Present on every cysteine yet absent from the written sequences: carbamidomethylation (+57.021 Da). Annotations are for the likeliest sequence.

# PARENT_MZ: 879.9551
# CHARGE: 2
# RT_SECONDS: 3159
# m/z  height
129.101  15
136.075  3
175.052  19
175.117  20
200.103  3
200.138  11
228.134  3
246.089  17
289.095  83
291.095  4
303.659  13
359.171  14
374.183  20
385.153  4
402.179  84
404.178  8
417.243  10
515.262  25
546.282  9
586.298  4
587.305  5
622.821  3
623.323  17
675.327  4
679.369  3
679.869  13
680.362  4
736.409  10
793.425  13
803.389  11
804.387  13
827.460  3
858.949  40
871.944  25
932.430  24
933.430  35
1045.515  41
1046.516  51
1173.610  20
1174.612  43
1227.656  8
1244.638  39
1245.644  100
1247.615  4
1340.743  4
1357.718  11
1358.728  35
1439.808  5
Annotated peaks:
* 175.052 = b1
* 175.117 = y1
* 200.138 = int(AK)
* 228.134 = int(NL)
* 289.095 = b2
* 374.183 = a3
* 385.153 = b3-17
* 402.179 = b3
* 417.243 = y3
* 515.262 = b4
* 546.282 = y4
* 586.298 = b5
* 587.305 = y9(2+)
* 622.821 = y10(2+)
* 675.327 = y5
* 679.369 = y11(2+)
* 803.389 = y6
* 932.430 = y7
* 1045.515 = y8
* 1046.516 = y8 M+1
* 1173.610 = y9
* 1244.638 = y10
* 1357.718 = y11
ID: [+43.0058]-MNLIAKLEQEEIER [85%]
Share of listed intensity explained: 53%
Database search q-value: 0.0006
Precursor neutral mass: 1757.896 Da
Order not fixed by the main ion series: I12-E13

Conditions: Biological source: Burkholderia sp. H5.7(2011). Conditions of this sample: strain: SRS-46; genome: SAMN08567954; material: cells; treatment: untreated (no uranium); dose: 0 µM uranium; time: 1 day; medium: 4 M medium with 0.04% yeast extract. Digest: trypsin. Mass spectrometer: Q Exactive.